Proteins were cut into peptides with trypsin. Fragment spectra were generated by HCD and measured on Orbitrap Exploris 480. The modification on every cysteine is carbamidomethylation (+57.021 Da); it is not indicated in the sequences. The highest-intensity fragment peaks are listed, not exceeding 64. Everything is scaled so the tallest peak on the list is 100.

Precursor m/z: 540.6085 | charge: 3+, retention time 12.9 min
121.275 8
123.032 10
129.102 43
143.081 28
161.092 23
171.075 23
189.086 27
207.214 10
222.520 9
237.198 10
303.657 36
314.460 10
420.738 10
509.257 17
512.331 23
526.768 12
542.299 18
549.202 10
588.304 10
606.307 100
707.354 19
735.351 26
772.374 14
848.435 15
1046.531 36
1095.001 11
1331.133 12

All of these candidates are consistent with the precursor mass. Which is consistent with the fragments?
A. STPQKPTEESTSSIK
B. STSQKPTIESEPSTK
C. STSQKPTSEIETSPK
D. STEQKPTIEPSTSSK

D, which is STEQKPTIEPSTSSK.

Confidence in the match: 0.99
Assigned peaks:
- y3^2, 161.09
- y5, 509.26
- y6, 606.31
- y6^2, 303.66
- y7, 735.35
- y8, 848.44
- y10, 1046.53
- b2, 189.09
- b7, 772.37
- y1-H2O, 129.10
- y6-H2O, 588.30
- y13-H2O^2, 707.35
- b2-H2O, 171.08